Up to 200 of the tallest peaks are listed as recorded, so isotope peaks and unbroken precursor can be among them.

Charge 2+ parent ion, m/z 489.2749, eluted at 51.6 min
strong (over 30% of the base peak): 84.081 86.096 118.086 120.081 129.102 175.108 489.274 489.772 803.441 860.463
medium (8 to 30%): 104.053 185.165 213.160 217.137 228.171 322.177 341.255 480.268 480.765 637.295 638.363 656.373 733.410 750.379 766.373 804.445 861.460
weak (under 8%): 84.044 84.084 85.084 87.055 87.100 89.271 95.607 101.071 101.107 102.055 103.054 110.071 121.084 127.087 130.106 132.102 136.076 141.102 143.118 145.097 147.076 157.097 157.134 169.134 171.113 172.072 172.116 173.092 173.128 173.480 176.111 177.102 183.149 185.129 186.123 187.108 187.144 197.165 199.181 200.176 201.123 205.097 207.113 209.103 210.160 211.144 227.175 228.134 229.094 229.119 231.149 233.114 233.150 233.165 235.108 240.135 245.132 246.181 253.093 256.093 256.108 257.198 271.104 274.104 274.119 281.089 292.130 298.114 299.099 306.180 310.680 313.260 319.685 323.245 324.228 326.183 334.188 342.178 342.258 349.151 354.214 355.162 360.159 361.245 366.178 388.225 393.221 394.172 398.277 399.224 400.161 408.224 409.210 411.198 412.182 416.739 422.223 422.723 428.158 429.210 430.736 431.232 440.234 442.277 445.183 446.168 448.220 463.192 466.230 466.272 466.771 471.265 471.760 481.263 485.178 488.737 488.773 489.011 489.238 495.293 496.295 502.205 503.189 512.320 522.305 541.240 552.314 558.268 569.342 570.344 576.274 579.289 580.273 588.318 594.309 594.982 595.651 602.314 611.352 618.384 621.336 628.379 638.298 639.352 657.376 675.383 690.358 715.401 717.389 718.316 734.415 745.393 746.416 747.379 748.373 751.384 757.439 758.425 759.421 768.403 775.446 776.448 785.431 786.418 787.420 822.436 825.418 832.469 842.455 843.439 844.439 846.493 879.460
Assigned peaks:
  118.086 y1
  175.108 y2
  322.177 y3
  409.210 y4
  466.230 y5
  580.273 y6
  637.295 y7
  750.379 y8
  228.171 b2
  341.255 b3
  398.277 b4
  512.320 b5
  569.342 b6
  656.373 b7
  803.441 b8
  860.463 b9
  430.736 b9^2
  157.097 y2-H2O
  448.220 y5-H2O
  210.160 b2-H2O
  211.144 b2-NH3
  323.245 b3-H2O
  324.228 b3-NH3
  495.293 b5-NH3
  552.314 b6-NH3
  638.363 b7-H2O
  639.352 b7-NH3
  319.685 b7-H2O^2
  785.431 b8-H2O
  786.418 b8-NH3
  393.221 b8-H2O^2
  842.455 b9-H2O
  843.439 b9-NH3
  422.223 b9-NH3^2
  101.107 a1
  200.176 a2
  313.260 a3
  628.379 a7
  775.446 a8
  832.469 a9
  480.268 prec-H2O^2
  489.274 prec^2
  143.118 IG-CO internal
  171.113 IG internal
  172.072 GN internal
  177.102 FG-CO internal
  185.165 VI-CO internal
  205.097 FG internal
  207.113 SF-CO internal
  213.160 VI internal
  229.094 GNG internal
  235.108 SF internal
  274.119 GSF-H2O internal
  292.130 GSF internal
  342.178 IGNG internal
  349.151 GSFG internal
  84.081 immonium K-NH3
  86.096 immonium L/I
  87.055 immonium N
  120.081 immonium F
  85.084 immonium K-NH3 isotope
  87.100 immonium L/I isotope
  121.084 immonium F isotope
  176.111 y2 isotope
  342.258 b3 isotope
  422.723 b9-NH3^2 isotope
  489.772 prec^2 isotope
  496.295 b5-NH3 isotope
  570.344 b6 isotope
  638.298 y7 isotope
  657.376 b7 isotope
  751.384 y8 isotope
  776.448 a8 isotope
  787.420 b8-NH3 isotope
  804.445 b8 isotope
  844.439 b9-NH3 isotope
  861.460 b9 isotope
Best match: KVIGNGSFGV (very high, 99%)
Theoretical neutral mass: 976.5342 Da
Bond coverage: 8 of 9
Order not shown by the fragments: K1-V2

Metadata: Species sampled: Homo sapiens. The study characterises the HLA class I immunopeptidome of an Ewing sarcoma cell line expressing HLA-A*02:01 to find presented epitopes of the tumour-associated antigen LOXHD1. Cells were analysed before and after interferon gamma exposure, and the eluted peptides were fractionated into pools before LC-MS. Recorded for this sample: run type: fraction series; strain: SK-N-MC expressing HLA-A*02:01; material: cells; health: Ewing sarcoma; treatment: interferon gamma; dose: 100 IU/mL; time: 24 h; extract: HLA class I peptides (bb7.2 immunoprecipitation); fraction: 7. The samples were not digested with a protease. For these measurements the instrument was Orbitrap Fusion and fragmentation was done by HCD.